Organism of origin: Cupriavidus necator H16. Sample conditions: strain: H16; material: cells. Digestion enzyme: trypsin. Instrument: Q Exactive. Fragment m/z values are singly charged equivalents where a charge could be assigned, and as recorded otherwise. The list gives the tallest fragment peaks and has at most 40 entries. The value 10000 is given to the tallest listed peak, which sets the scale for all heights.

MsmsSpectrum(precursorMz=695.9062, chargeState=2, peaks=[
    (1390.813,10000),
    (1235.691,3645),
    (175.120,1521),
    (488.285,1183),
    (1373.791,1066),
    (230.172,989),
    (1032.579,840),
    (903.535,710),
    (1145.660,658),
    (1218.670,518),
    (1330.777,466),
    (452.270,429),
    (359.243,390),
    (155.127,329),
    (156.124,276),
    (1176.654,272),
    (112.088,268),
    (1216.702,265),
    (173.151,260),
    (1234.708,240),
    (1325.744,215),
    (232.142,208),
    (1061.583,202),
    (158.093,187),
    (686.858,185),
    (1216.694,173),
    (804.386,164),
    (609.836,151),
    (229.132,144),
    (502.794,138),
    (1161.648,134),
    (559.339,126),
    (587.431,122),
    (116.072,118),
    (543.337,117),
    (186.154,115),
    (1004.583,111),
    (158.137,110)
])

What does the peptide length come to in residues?
8 residues.

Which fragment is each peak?
ion	m/z
y1 +R	175.120
y3 +LA	359.243
y4 +E	488.285
y7 +NSD	804.386
b1 +[+229.1629]-K[+229.1629]	587.431
b4 +NSD	903.535
b4 2+	452.270
b5 +E	1032.579
b6 +L	1145.660
b7 +A	1216.694
y1-NH3	158.093
y2-NH3	229.132
a5	1004.583
precursor	1390.813
imm(R-NH3)	112.088
intact tag	230.172

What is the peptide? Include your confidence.
#1 [+229.1629]-K[+229.1629]NSDELAR	firm

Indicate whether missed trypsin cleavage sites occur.
Missed cleavages: 1; C-terminal to K1.

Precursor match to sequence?
m/z (calc) = 695.9064; error = -0.2 ppm.

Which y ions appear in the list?
y1, y3, y4 and y7.